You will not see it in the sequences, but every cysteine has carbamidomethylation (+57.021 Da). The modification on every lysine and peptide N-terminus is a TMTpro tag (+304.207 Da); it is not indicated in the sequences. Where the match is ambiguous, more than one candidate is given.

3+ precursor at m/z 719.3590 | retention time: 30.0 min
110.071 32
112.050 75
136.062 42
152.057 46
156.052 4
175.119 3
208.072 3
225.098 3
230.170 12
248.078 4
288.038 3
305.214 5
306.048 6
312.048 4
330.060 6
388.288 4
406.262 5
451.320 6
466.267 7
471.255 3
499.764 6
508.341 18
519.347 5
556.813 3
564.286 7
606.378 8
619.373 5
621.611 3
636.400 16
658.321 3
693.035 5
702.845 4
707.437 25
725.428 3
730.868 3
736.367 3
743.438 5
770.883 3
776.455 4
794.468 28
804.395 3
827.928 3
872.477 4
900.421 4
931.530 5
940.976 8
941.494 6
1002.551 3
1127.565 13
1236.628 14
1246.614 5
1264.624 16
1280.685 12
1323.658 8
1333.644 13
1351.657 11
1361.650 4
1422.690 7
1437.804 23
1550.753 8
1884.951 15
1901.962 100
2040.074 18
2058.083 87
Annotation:
451.32: y1 +K
508.34: y2 +G
636.40: y3 +Q
707.44: y4 +A
794.47: y5 +S
931.53: y6 +H
466.27: y6^2+
406.26: b1 +T
519.35: b2 +I
606.38: b3 +S
743.44: b4 +H
872.48: b5 +E
619.37: y3-17
776.46: y5-18
725.43: b4-18
941.49: b6-98
471.26: b6-98^2+
499.76: b7-98^2+
1127.57: b8-98
564.29: b8-98^2+
1264.62: b9-98
1351.66: b10-98
1422.69: b11-98
1550.75: b12-98
804.40: b13-98^2+
110.07: immonium H
305.21: tag ion
Rank 1: TISHES(ph)GEHSAQGK
Certainty: 0.99
Mods: phosphorylation on S6 | Theoretical neutral mass: 2155.0556 Da | Mass error: -0.2 ppm | Share of listed intensity explained: 32% | Bonds covered: 11 of 13 | Species: Rattus norvegicus

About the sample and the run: Taxonomy: Rattus norvegicus. Sample conditions: material: hippocampus; time: young adult (8 weeks old at start); extract: phosphopeptide enrichment; tmt mix: ethanol gavage and water gavage rats; fraction: 10. Protease used: trypsin. What were the spectra measured on? Q Exactive HF.